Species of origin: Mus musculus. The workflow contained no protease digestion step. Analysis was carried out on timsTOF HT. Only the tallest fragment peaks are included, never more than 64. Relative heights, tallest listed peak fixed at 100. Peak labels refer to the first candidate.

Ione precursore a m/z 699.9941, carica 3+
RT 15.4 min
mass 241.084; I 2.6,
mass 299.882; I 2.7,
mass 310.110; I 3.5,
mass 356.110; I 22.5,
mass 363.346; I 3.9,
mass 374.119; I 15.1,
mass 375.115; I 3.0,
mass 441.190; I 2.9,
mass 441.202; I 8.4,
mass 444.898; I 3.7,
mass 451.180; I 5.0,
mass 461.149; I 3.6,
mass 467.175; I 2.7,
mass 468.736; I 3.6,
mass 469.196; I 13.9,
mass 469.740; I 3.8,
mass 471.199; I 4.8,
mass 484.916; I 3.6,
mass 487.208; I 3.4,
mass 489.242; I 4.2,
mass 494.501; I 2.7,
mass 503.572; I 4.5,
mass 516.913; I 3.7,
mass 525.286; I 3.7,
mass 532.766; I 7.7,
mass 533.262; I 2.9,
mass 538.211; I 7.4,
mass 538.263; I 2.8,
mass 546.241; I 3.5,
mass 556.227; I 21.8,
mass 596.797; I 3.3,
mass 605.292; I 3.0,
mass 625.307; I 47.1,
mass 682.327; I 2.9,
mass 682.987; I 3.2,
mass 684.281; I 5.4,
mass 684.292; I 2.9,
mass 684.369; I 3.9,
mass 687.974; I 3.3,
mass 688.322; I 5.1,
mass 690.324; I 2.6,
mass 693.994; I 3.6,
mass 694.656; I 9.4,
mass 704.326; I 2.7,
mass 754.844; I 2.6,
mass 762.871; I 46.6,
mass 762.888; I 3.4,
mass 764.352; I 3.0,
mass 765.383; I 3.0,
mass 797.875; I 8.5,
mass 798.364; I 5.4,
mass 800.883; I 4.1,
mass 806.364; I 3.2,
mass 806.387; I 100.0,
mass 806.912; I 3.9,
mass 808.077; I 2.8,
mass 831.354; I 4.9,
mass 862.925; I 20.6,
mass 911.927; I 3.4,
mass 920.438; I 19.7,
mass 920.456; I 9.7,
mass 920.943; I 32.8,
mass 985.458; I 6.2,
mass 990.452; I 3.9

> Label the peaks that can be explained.
- 489.24: y4
- 468.74: y7²⁺
- 532.77: y8²⁺
- 596.80: y9²⁺
- 625.31: y10²⁺
- 762.87: y12²⁺
- 806.39: y13²⁺
- 862.93: y14²⁺
- 920.44: y15²⁺
- 374.12: b3
- 487.21: b4
- 690.32: y11-NH3²⁺
- 797.88: y13-NH3²⁺
- 911.93: y15-NH3²⁺
- 241.08: b2-H2O
- 356.11: b3-H2O
- 469.20: b4-H2O
- 556.23: b5-H2O
- 684.28: b6-H2O
- 831.35: b7-H2O
- 693.99: parent-H2O³⁺
- 920.94: y15²⁺ iso1

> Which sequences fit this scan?
EEDLSQFGQQRQYGQER (confident, 99%)

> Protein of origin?
Svs2 protein (Semg1, Q3B802), residues 316 to 332; it is shared, with other genes numbering 1.

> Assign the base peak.
Ion: y13²⁺. m/z: 806.387. Corresponds to the last 13 residues (SQFGQQRQYGQER), charge 2+.

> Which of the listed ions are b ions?
b3 and b4.